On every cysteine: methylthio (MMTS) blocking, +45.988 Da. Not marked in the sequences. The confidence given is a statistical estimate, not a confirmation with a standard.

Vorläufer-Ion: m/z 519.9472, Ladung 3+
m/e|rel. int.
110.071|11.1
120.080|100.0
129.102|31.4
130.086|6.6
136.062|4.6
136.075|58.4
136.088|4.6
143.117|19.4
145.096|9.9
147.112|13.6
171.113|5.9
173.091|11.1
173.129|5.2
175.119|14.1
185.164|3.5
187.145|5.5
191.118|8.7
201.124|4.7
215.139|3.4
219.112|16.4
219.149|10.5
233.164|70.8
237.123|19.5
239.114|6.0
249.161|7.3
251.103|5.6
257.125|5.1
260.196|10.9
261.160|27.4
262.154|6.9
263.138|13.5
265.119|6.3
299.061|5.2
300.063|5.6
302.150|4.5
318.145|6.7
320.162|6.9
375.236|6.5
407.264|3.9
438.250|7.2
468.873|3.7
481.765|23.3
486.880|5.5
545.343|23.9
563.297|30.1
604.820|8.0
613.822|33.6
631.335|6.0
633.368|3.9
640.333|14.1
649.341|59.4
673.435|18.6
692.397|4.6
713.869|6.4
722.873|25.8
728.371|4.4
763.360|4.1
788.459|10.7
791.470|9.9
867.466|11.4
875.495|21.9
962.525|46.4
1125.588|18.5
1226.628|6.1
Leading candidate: IFATYSSDKGLISR
Chance of being right: 99%
PTMs: none
Molecular formula: C70H112N18O22
Calculated mass: 1556.8199 Da
Bonds covered: 12 of 13
Protein match: LINE-1 retrotransposable element ORF2 protein (O00370)
Residues: 1039-1052
Residues the ladder does not order: G10-L11
Ion assignments: 120.080 = imm(F) | 136.075 = imm(Y) | 143.117 = internal GL-CO | 145.096 = internal AT-CO | 171.113 = internal GL | 173.091 = internal AT | 173.129 = internal IS-CO | 175.119 = y1 | 191.118 = internal FA-CO | 201.124 = internal IS | 219.112 = internal FA | 233.164 = a2 | 237.123 = internal TY-CO | 251.103 = internal YS | 261.160 = b2 | 262.154 = y2 | 265.119 = internal TY | 302.150 = internal FAT-H2O | 320.162 = internal FAT | 375.236 = y3 | 438.250 = y8²⁺ | 481.765 = y9²⁺ | 545.343 = y5 | 563.297 = y10²⁺ | 604.820 = y11-H2O²⁺ | 613.822 = y11²⁺ | 640.333 = b12-NH3²⁺ | 649.341 = y12²⁺ | 673.435 = y6 | 713.869 = y13-H2O²⁺ | 722.873 = y13²⁺ | 788.459 = y7 | 875.495 = y8 | 962.525 = y9 | 1125.588 = y10 | 1226.628 = y11

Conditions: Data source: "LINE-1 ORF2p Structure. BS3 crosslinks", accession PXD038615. The sample material stems from Homo sapiens. The sample: material: purified full-length ORF2p protein; treatment: BS3 cross-linker. Proteolysis was carried out with trypsin. Precursors were fragmented using HCD; instrument: Orbitrap Exploris 480.